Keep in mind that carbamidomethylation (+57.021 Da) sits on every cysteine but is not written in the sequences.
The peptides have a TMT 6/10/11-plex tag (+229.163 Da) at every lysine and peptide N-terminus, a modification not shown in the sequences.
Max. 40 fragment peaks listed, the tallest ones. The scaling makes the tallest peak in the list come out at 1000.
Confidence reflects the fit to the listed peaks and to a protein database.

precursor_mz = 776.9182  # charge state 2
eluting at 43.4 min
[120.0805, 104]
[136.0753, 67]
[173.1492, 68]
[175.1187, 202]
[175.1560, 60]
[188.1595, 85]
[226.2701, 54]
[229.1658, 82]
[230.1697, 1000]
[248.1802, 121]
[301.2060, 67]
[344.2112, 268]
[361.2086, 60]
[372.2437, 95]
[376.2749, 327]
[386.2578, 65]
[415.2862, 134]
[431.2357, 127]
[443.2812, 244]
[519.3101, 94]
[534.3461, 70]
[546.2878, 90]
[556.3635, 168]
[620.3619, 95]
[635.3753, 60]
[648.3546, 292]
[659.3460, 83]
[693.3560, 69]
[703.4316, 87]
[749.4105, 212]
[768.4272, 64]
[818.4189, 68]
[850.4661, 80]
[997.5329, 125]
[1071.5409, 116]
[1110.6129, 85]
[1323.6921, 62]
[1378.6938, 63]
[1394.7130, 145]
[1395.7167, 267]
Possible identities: {"MGQFYYSAK": "highly likely, 90%"}
Formula: C67[13C]8H111N13[15N]2O18S; Mass error: +3.7 ppm; Share of listed intensity explained: 32%; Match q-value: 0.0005; Species: Homo sapiens
Marked peaks: 120.08: imm(F); 136.08: imm(Y); 230.17: intact tag; 361.21: b1; 376.27: y1; 534.35: y3; 546.29: b3; 693.36: b4

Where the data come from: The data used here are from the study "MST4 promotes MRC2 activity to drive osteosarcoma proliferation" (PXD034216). Organism of origin: Homo sapiens. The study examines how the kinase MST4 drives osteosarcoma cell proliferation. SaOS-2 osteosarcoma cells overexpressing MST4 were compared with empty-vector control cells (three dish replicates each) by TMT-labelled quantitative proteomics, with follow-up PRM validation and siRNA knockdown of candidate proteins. Proteolysis: trypsin. Precursors were fragmented using HCD; instrument: Orbitrap Fusion.